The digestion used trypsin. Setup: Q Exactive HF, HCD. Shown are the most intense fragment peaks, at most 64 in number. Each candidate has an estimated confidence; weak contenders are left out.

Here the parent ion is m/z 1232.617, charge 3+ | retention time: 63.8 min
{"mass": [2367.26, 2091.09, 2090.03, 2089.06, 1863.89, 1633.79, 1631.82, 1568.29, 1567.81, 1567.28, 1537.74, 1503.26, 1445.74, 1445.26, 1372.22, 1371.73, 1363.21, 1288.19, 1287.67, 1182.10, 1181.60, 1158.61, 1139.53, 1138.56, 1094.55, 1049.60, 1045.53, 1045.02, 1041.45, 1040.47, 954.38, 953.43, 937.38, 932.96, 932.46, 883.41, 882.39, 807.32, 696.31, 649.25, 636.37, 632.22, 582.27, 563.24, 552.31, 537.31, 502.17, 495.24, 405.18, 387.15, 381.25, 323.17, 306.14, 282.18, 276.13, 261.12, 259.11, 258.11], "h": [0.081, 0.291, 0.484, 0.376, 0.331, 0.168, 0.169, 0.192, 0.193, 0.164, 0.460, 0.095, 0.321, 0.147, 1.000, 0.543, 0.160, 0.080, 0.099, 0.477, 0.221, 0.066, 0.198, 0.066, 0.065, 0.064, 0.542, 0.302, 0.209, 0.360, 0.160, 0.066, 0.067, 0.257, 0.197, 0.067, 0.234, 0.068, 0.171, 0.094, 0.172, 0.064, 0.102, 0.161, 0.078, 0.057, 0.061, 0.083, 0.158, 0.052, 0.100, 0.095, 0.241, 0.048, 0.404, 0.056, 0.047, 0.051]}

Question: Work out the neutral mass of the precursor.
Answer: 3694.829 Da, i.e. (m/z − 1.00728) × 3.

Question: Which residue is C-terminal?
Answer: Lysine, written K.

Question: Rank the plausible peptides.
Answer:
* SAFQEEDFPALVSSVPKPGTAPTSLVSAWNSSSSSK 90%

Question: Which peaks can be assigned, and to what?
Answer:
258.11 → internal QE
276.13 → internal FQ
282.18 → internal PAL
306.14 → b3
381.25 → internal PALV
387.15 → internal QEE
405.18 → internal FQE
495.24 → y5
502.17 → internal QEED
552.31 → internal PKPGTA
563.24 → b5
582.27 → y6
696.31 → y7
807.32 → b7
882.39 → y8
932.46 → y19^2
932.96 → y19^2 isotope
937.38 → b8-NH3
953.43 → y9
954.38 → b8
1040.47 → y10
1045.02 → y21^2
1045.53 → y21^2 isotope
1094.55 → y22^2
1139.53 → y11
1181.60 → y24^2
1182.10 → y24^2 isotope
1287.67 → y26^2
1363.21 → b27-H2O^2
1371.73 → y28^2
1372.22 → y28^2 isotope
1445.26 → y29^2
1537.74 → y15
1567.28 → y31^2
1631.82 → y32^2
1863.89 → y19
2089.06 → y21

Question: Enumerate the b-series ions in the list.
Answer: b3, b5, b7 and b8.